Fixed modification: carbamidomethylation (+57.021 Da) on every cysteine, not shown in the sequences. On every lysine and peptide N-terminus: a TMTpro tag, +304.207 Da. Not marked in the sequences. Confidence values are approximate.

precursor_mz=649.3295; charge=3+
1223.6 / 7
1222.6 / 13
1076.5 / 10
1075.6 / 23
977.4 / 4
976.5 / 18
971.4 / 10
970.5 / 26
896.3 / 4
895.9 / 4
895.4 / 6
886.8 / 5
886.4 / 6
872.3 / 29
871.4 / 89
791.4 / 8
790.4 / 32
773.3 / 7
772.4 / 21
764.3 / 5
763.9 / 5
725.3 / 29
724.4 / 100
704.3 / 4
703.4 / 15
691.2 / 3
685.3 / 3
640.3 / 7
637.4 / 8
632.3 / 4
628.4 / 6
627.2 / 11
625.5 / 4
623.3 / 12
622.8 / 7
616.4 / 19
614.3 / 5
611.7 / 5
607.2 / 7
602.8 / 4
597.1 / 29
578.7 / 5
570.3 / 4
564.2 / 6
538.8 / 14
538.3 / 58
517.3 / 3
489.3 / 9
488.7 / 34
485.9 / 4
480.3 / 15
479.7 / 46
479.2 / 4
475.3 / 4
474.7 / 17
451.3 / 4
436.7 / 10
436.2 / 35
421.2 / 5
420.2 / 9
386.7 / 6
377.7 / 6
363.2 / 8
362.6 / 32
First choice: DPVSSWVFPGEEHR
Estimated confidence: secure, 99%
Molecular formula: C82[13C]7H129N21[15N]2O26 | Calculated monoisotopic mass: 1944.9655 Da | Matched intensity: 71% | Bonds covered: 10 of 13 | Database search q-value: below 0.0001 | Source protein: Acetyltransferase (KY5_5381, A0A291QFA8) | Location: 27-40 | Stretches of unproven order: G10-H13
Labelled peaks:
362.6	y6(2+)
420.2	b1
436.2	y7(2+)
485.9	y8(2+)
488.7	b6(2+)
489.3	a2
517.3	b2
538.3	b7(2+)
602.8	b8-H2O(2+)
616.4	b3
627.2	y5
685.3	b4-H2O
703.4	b4
704.3	b4 iso1
724.4	y6
725.3	y6 iso1
763.9	y13(2+)
772.4	b5-H2O
773.3	b5-H2O iso1
790.4	b5
791.4	b5 iso1
871.4	y7
872.3	y7 iso1
886.4	b13(2+)
970.5	y8
971.4	y8 iso1
976.5	b6
977.4	b6 iso1
1075.6	b7
1076.5	b7 iso1
1222.6	b8
1223.6	b8 iso1

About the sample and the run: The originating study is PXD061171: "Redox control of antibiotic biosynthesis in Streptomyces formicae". Biological source: Streptomyces formicae. Conditions of this sample: material: whole-cell biomass; medium: SFM agar; time: 5 days growth. Cleaved with trypsin. Precursors were fragmented using CID; instrument: Orbitrap Eclipse. Fragment tolerance: 0.5 m/z.